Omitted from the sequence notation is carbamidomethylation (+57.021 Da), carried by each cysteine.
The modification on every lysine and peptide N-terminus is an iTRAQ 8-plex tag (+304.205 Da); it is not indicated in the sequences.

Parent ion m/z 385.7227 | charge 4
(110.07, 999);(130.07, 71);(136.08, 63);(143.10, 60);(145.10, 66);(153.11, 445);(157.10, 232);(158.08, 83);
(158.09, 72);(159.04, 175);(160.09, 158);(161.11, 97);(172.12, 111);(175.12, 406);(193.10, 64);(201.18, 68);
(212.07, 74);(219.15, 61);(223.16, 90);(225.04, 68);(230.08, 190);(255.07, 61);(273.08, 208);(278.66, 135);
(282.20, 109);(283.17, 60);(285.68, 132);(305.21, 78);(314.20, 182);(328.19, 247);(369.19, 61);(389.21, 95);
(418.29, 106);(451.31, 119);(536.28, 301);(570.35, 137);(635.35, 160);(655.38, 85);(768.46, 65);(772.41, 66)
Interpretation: HGGVLHVFVDR (prob. 99%)
Modifications: only the fixed ones
Chemical formula: C63[13C]7H110N21[15N]O17
Precursor mass error: -0.5 ppm
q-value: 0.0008
Observed mass: 1538.862 Da
Fragment assignments: imm. H at 110.07; int GV at 157.10; y1-NH3 at 158.09; y1 at 175.12; b3++ at 278.66; b4++ at 328.19; y3 at 389.21; y4 at 536.28; y5 at 635.35; b4 at 655.38; b5 at 768.46; y6 at 772.41

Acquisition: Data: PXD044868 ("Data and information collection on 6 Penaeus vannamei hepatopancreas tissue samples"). Source organism: Penaeus vannamei. Recorded for this sample: material: hepatopancreas; treatment: white spot syndrome virus infection; time: 12 h post infection. Digestion of the proteins employed trypsin. The measurements were made on Q Exactive HF.